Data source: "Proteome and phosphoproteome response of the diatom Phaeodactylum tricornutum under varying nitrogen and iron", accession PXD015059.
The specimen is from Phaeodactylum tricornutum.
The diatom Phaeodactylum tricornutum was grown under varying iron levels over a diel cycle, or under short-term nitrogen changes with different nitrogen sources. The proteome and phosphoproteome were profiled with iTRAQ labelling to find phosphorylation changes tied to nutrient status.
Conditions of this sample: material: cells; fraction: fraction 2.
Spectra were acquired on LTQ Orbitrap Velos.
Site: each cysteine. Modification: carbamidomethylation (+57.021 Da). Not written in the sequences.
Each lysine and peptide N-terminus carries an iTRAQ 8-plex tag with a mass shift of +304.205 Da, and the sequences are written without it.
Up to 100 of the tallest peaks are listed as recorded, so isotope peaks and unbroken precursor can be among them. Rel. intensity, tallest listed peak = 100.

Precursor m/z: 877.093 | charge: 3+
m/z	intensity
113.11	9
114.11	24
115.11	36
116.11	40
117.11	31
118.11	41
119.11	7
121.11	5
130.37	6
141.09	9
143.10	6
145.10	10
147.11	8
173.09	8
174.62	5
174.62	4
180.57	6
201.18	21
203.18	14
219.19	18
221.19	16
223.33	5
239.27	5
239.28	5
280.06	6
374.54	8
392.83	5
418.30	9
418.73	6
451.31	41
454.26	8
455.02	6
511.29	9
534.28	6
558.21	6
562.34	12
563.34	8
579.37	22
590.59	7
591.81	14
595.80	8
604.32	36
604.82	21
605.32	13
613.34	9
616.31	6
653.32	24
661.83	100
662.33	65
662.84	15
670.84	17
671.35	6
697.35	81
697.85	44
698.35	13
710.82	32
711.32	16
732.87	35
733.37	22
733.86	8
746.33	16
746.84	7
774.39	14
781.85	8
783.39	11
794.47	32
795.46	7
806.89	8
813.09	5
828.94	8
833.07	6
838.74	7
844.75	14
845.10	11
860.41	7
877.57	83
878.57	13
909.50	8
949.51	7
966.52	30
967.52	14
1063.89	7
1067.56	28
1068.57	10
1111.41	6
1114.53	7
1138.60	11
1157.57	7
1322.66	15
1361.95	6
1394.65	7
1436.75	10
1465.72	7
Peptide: LRTYS[+79.9663]NADDAATGDSQQK
Estimated confidence: very likely
Alternatives: LRT[+79.9663]YSNADDAATGDSQQK (long shot)
Modifications: phosphorylation on S5
Elemental formula: C92[13C]14H174N31[15N]2O42P
Calculated mass: 2628.2642 Da
Backbone bonds with an ion: 11 of 17
Measured neutral mass: 2628.257 Da
Fragment matches for the first candidate: reporter ion 113.11, reporter ion 114.11, reporter ion 115.11, reporter ion 116.11, reporter ion 117.11, reporter ion 118.11, reporter ion 119.11, reporter ion 121.11, AT internal 173.09, b1 418.30, y1 451.31, b5-98(2+) 454.26, b6-98(2+) 511.29, y7(2+) 534.28, y2-17 562.34, y2-17 13C 563.34, y2 579.37, b7(2+) 595.80, b8-98(2+) 604.32, b8-98(2+) 13C 604.82, b8-98(2+) 13C2 605.32, b8(2+) 653.32, b9-98(2+) 661.83, b9-98(2+) 13C 662.33, b9-98(2+) 13C2 662.84, b10-98(2+) 697.35, b10-98(2+) 13C 697.85, b10-98(2+) 13C2 698.35, b9(2+) 710.82, b9(2+) 13C 711.32, b11-98(2+) 732.87, b11-98(2+) 13C 733.37, b11-98(2+) 13C2 733.86, b10(2+) 746.33, b10(2+) 13C 746.84, b11(2+) 781.85, b12-98(2+) 783.39, y4 794.47, y4 13C 795.46, y5 909.50, y6-17 949.51, y6 966.52, y6 13C 967.52, y7 1067.56, y7 13C 1068.57, y8 1138.60, b9-98 1322.66